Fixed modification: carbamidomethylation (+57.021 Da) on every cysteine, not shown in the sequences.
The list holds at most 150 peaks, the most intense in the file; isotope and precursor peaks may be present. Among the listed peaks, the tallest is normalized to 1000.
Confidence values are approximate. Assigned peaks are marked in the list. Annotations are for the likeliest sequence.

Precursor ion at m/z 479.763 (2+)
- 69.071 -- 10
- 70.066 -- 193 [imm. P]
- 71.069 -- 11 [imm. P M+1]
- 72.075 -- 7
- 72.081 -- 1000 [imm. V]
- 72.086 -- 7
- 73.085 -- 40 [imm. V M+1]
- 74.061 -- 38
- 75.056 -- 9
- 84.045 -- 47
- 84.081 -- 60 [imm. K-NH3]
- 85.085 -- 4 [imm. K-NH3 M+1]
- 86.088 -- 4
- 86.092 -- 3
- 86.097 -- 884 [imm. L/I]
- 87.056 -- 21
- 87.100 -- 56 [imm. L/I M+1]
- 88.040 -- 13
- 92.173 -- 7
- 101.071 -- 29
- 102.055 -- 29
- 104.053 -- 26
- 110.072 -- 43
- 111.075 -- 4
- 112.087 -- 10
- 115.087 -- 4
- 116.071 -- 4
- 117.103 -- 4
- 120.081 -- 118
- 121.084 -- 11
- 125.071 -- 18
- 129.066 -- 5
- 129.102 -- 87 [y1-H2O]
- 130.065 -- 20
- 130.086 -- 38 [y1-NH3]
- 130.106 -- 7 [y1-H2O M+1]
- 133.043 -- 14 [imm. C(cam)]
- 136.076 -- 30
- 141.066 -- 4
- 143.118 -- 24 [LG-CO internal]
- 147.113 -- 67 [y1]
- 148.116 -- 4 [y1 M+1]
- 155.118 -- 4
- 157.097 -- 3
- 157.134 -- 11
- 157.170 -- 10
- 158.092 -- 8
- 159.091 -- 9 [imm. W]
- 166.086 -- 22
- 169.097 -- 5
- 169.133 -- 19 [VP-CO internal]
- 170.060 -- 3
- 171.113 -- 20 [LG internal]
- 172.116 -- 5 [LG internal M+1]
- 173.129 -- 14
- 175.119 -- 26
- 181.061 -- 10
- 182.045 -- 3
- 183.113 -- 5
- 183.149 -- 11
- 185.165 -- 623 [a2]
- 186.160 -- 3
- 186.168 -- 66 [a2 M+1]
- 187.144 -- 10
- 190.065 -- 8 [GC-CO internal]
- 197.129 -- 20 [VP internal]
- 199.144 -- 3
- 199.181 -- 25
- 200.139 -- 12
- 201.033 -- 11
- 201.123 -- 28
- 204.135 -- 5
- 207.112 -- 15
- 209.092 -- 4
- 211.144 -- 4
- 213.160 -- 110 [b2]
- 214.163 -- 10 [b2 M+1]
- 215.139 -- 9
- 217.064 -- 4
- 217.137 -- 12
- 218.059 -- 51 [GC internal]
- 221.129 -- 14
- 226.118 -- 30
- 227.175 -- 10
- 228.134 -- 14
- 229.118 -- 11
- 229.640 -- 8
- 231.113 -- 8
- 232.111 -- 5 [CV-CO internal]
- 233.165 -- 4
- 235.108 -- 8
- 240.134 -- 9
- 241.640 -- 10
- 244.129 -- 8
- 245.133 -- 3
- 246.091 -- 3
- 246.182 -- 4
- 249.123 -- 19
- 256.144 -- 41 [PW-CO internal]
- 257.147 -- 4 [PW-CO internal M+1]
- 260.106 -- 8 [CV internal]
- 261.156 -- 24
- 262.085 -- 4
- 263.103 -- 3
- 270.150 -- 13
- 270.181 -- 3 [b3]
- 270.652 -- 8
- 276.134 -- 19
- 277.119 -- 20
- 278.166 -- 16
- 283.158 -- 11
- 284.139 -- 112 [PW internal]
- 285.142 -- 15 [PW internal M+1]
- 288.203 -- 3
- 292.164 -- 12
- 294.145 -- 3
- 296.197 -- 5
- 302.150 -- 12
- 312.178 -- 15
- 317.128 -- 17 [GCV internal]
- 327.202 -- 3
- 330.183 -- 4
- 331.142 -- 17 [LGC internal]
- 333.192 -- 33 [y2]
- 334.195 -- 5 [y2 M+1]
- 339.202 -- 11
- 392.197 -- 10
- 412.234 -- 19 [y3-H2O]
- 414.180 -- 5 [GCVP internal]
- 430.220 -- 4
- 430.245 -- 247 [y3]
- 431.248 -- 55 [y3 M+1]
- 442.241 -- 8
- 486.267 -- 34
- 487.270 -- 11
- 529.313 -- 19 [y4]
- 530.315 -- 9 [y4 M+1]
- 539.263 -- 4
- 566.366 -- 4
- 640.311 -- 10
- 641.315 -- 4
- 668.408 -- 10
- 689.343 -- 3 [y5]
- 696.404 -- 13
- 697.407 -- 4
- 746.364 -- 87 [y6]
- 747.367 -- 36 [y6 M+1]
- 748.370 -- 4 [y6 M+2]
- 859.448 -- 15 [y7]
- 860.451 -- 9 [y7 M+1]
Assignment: VLGCVPWK (99%)
PTMs: only the fixed ones
Molecular formula: C45H71N11O10S
Theoretical neutral mass: 957.5106 Da
Bonds covered: 7 of 7
From protein: Phosphate acetyltransferase (pta, B6EI60)
Residues: 216-223
Organism: Aliivibrio salmonicida

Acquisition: Taxonomy: Aliivibrio salmonicida LFI1238. Conditions of this sample: strain: LFI1238; medium: minimal medium with 1% beta-chitin as sole carbon source; time: mid-exponential phase. The peptides come from proteins digested with trypsin. Fragment spectra were generated by HCD and measured on Q Exactive.